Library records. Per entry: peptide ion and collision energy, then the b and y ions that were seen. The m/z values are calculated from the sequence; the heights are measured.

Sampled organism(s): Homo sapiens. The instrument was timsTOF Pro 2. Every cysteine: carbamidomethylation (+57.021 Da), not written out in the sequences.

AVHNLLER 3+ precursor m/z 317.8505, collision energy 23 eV
304.1616/45% y2|308.1717/47% b3|391.2194/97% y6++|417.2456/50% y3|422.2146/100% b4|530.3297/79% y4|644.3726/45% y5|781.4315/78% y6

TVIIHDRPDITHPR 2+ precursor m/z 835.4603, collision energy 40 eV
623.3624/100% y5|679.3774/17% b6|835.4421/77% y7|835.4785/51% b7|991.5432/34% y8|1047.5582/44% b9

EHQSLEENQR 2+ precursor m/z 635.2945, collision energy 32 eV
267.1088/100% b2|395.1674/55% b3|675.3057/58% y5|788.3897/27% y6|875.4218/100% y7|1003.4803/55% y8

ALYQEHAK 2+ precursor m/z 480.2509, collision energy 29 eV
355.2088/48% y3|484.2514/39% y4|612.3100/48% y5|742.3519/11% b6|775.3734/100% y6|813.3890/14% b7|888.4574/22% y7

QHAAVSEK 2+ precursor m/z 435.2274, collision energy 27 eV
266.1248/74% b2|276.1554/39% y2|337.1619/81% b3|363.1874/33% y3|408.1990/37% b4|462.2558/89% y4|533.2930/44% y5|594.2994/46% b6|
604.3301/100% y6|741.3890/29% y7

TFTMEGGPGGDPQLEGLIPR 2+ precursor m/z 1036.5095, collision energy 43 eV
272.1717/31% y2|350.1711/26% b3|385.2558/100% y3|498.3398/10% y4|555.3613/9% y5|610.2542/31% b5|667.2756/9% b6|684.4039/32% y6|
724.2971/41% b7|797.4880/9% y7|935.3928/21% b10|1022.5993/56% y9|1348.7219/45% y13

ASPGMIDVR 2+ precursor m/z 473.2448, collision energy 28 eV
274.1874/76% y2|389.2143/54% y3|502.2984/62% y4|633.3389/100% y5|690.3604/72% y6|771.3705/14% b8|787.4131/32% y7

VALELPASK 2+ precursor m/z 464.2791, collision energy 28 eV
234.1448/28% y2|284.1969/24% b3|305.1819/21% y3|402.2347/100% y4|413.2395/11% b4|515.3188/29% y5|644.3614/30% y6|757.4454/48% y7|
828.4825/33% y8

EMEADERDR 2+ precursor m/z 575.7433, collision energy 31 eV
261.0904/46% b2|390.1329/20% b3|446.2470/48% y3|461.1701/52% b4|575.2896/40% y4|576.1970/74% b5|690.3165/46% y5|705.2396/100% b6|
761.3536/76% y6|861.3407/24% b7|976.3677/62% b8

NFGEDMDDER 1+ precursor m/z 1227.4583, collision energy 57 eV
262.1186/31% b2|304.1616/100% y2|419.1885/19% y3|448.1827/16% b4|534.2155/40% y4|563.2096/32% b5|665.2559/63% y5|780.2828/20% y6|
966.3469/15% y8|1053.3466/19% b9